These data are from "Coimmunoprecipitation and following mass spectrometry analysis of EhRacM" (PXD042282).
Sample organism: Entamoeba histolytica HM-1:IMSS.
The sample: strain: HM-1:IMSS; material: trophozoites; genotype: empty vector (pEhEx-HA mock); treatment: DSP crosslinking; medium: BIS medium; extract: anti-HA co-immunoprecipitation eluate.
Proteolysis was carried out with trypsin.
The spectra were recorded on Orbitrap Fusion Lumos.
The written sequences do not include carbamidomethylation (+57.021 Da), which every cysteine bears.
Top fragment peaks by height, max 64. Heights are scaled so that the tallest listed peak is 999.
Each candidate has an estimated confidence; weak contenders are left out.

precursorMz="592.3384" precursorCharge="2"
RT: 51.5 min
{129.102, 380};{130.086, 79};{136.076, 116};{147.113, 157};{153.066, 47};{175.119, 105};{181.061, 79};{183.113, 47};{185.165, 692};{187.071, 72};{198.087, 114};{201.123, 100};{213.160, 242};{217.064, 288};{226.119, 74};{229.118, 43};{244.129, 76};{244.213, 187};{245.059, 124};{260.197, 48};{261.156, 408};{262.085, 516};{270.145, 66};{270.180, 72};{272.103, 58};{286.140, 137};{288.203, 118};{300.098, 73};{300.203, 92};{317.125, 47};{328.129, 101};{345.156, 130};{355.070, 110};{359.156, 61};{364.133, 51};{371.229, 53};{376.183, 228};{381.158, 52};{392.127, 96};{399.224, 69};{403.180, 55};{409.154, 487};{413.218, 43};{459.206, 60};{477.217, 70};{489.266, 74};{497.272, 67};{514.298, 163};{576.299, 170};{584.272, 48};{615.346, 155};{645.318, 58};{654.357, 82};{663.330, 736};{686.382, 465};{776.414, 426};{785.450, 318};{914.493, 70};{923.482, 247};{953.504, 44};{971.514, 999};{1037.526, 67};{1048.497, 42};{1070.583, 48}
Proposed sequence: LVGEVATPEIR (firm)
Chemical formula: C52H90N14O17; Calculated monoisotopic mass: 1182.6608 Da; Error: +1.2 ppm; Share of listed intensity explained: 37%
Explained peaks:
{129.102, 380} "unassigned";{130.086, 79} "unassigned";{136.076, 116} "unassigned";{147.113, 157} "unassigned";{153.066, 47} "unassigned";{175.119, 105} "y_1";{181.061, 79} "unassigned";{183.113, 47} "unassigned";{185.165, 692} "a_2";{187.071, 72} "unassigned";{198.087, 114} "unassigned";{201.123, 100} "unassigned";{213.160, 242} "b_2";{217.064, 288} "unassigned";{226.119, 74} "unassigned";{229.118, 43} "unassigned";{244.129, 76} "unassigned";{244.213, 187} "unassigned";{245.059, 124} "unassigned";{260.197, 48} "unassigned";{261.156, 408} "unassigned";{262.085, 516} "unassigned";{270.145, 66} "int(ATP)";{270.180, 72} "b_3";{272.103, 58} "unassigned";{286.140, 137} "int(VGE)";{288.203, 118} "y_2";{300.098, 73} "unassigned";{300.203, 92} "unassigned";{317.125, 47} "unassigned";{328.129, 101} "unassigned";{345.156, 130} "unassigned";{355.070, 110} "unassigned";{359.156, 61} "unassigned";{364.133, 51} "unassigned";{371.229, 53} "a_4";{376.183, 228} "unassigned";{381.158, 52} "unassigned";{392.127, 96} "unassigned";{399.224, 69} "b_4";{403.180, 55} "unassigned";{409.154, 487} "unassigned";{413.218, 43} "unassigned";{459.206, 60} "unassigned";{477.217, 70} "unassigned";{489.266, 74} "unassigned";{497.272, 67} "y_4-NH3";{514.298, 163} "y_4";{576.299, 170} "unassigned";{584.272, 48} "unassigned";{615.346, 155} "y_5";{645.318, 58} "unassigned";{654.357, 82} "unassigned";{663.330, 736} "unassigned";{686.382, 465} "y_6";{776.414, 426} "unassigned";{785.450, 318} "y_7";{914.493, 70} "y_8";{923.482, 247} "unassigned";{953.504, 44} "y_9-H2O";{971.514, 999} "y_9";{1037.526, 67} "unassigned";{1048.497, 42} "unassigned";{1070.583, 48} "y_10"
Likely interfering peptide: M[Oxidation]NFISSIDNK (2+), giving y_1 147.113, y_2 261.156, b_2 262.085, y_3 376.183, b_3 409.154, y_4 489.266, y_5 576.299, y_6 663.330, y_7 776.414, y_8 923.482, y_9 1037.526